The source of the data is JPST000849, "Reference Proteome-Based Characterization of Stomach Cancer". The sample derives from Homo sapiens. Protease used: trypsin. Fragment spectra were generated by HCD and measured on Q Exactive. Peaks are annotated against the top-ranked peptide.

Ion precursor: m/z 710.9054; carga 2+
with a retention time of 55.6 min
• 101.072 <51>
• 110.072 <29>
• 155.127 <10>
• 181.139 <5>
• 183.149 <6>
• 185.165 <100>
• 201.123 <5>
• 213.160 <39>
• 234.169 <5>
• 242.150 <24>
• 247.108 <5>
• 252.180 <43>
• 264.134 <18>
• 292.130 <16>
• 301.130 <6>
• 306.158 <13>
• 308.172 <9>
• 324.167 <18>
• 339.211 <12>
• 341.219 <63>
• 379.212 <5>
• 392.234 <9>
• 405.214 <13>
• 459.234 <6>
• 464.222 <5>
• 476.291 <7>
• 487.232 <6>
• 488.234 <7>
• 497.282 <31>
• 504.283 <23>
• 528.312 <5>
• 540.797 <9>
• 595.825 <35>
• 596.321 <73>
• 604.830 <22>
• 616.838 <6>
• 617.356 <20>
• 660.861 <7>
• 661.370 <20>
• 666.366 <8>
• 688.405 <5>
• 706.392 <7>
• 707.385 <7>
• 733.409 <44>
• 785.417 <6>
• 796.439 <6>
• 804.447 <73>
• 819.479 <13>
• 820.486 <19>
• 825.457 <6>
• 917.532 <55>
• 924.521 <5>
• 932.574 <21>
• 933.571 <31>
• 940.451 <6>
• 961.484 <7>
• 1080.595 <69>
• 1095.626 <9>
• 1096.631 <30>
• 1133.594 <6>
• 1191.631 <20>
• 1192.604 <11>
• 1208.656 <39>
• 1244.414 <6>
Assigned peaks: 155.127 (y1 +K[Label:13C(6)15N(2)]), 252.180 (y2 +P), 339.211 (y3 +S), 497.282 (y5 +AS), 733.409 (y7 +HV), 804.447 (y8 +A), 917.532 (y9 +L), 1080.595 (y10 +Y), 540.797 (y10^2), 1208.656 (y11 +Q), 604.830 (y11^2), 661.370 (y12^2 +I), 213.160 (b2 +VI), 341.219 (b3 +Q), 504.283 (b4 +Y), 688.405 (b6 +LA), 825.457 (b7 +H), 234.169 (y2-H2O), 1191.631 (y11-NH3), 595.825 (y11-H2O^2), 596.321 (y11-NH3^2), 185.165 (a2), 476.291 (a4), 242.150 (internal-IQ), 264.134 (internal-QY-CO), 292.130 (internal-QY), 308.172 (internal-AHV), 379.212 (internal-AHVA), 405.214 (internal-IQY), 101.072 (imm Q), 110.072 (imm H)
Best match: VIQYLAHVASSPK[Label:13C(6)15N(2)], 99%
Molecular formula: C59[13C]6H105N15[15N]2O18 | Precursor mass error: -0.2 ppm | Share of listed intensity explained: 75% | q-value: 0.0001 | Species: Homo sapiens